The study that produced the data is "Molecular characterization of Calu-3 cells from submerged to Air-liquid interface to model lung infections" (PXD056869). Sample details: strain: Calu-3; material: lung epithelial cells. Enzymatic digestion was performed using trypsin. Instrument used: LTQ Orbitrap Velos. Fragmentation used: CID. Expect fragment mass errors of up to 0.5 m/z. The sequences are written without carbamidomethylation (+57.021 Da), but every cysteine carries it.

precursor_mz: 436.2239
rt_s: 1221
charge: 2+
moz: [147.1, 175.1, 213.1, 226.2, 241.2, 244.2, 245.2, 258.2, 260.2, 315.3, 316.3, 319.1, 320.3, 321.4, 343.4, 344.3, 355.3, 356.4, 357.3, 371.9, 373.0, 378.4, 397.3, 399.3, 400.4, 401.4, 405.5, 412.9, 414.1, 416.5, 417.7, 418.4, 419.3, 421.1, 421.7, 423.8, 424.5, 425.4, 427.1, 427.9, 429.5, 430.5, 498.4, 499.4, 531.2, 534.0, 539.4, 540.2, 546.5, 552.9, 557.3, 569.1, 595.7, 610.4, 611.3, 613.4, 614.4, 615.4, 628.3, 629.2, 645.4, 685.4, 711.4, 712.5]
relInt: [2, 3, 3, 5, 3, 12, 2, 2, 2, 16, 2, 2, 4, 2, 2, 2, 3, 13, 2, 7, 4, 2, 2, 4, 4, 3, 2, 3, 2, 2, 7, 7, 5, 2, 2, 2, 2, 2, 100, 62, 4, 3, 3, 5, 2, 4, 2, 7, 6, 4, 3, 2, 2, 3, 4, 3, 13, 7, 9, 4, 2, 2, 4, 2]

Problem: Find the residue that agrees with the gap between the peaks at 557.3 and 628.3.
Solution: The gap equals 71.0 and corresponds to alanine (A), which has a residue mass of 71.0.

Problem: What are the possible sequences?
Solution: {"CPDALAPK": "99%"}

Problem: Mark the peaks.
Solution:
226.2,y2-H2O
244.2,y2
258.2,b2
315.3,y3
356.4,y7²⁺
427.1,parent-H2O²⁺
499.4,y5
557.3,b5
610.4,b6-H2O
614.4,y6
615.4,y6 isotope
628.3,b6
629.2,b6 isotope
711.4,y7
712.5,y7 isotope

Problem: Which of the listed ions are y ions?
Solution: y2, y3, y5, y6 and y7.

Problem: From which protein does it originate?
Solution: Mucin-5AC (MUC5AC, P98088), residues 1071 to 1078 (other genes whose proteins hold it: 1).